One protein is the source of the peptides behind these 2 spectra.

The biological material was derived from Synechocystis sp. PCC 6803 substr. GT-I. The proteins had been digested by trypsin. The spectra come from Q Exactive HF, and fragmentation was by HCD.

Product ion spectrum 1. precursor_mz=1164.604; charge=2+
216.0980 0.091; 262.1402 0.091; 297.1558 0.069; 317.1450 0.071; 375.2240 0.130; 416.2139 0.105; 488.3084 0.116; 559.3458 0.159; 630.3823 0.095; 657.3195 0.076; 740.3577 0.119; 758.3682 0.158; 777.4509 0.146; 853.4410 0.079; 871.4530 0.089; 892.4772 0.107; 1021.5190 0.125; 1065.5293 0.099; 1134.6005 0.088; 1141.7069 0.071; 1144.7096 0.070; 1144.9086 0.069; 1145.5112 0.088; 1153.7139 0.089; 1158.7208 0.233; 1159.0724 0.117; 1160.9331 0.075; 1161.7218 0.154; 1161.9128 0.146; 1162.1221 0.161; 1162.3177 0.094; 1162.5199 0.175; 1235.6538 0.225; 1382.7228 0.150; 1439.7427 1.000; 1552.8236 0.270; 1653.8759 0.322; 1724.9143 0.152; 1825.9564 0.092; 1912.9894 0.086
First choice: VSQTSTATIGFTLEDFAALLDK, probability 0.99
Assigned peaks: int. SQ 216.0980, y(2) 262.1402, b(3)-18 297.1558, int. SQT 317.1450, y(3) 375.2240, b(4) 416.2139, y(4) 488.3084, y(5) 559.3458, y(6) 630.3823, b(7)-18 657.3195, b(8)-18 758.3682, y(7) 777.4509, b(9)-18 871.4530, y(8) 892.4772, y(9) 1021.5190, y(10) 1134.6005, y(11) 1235.6538, y(12) 1382.7228, y(13) 1439.7427, y(14) 1552.8236, y(15) 1653.8759, y(16) 1724.9143, y(17) 1825.9564, y(18) 1912.9894

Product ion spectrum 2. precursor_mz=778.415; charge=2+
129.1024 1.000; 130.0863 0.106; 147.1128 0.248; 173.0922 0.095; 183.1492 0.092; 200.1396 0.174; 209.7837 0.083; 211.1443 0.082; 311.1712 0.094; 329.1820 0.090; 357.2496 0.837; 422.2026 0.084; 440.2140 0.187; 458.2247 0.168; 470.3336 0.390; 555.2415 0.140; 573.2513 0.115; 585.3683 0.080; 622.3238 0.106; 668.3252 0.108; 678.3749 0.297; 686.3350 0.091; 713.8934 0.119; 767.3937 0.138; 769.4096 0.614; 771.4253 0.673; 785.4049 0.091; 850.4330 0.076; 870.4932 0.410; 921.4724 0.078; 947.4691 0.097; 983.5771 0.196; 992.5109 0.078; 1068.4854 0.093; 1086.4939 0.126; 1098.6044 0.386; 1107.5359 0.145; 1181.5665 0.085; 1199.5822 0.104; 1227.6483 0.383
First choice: EAKEDLVGEDLPLK, probability 0.99
Assigned peaks: y(1)-18 129.1024, y(1)-17 130.0863, y(1) 147.1128, a(2) 173.0922, int. LP-28 183.1492, int. AK 200.1396, int. LP 211.1443, b(3)-18 311.1712, b(3) 329.1820, y(3) 357.2496, b(4)-18 440.2140, b(4) 458.2247, y(4) 470.3336, b(5)-18 555.2415, b(5) 573.2513, b(6)-18 668.3252, y(12)^2+ 678.3749, b(6) 686.3350, y(13)^2+ 713.8934, b(7)-18 767.3937, p-18^2+ 769.4096, y(7) 771.4253, b(7) 785.4049, y(8) 870.4932, y(9) 983.5771, b(10)-18 1068.4854, b(10) 1086.4939, y(10) 1098.6044, b(11)-18 1181.5665, b(11) 1199.5822, y(11) 1227.6483

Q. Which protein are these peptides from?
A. Small ribosomal subunit protein bS1A (rps1A, P73530).

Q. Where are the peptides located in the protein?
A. VSQTSTATIGFTLEDFAALLDK (2-23), EAKEDLVGEDLPLK (153-166).

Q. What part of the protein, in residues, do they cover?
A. The covered part amounts to 36 of 328 residues (11%).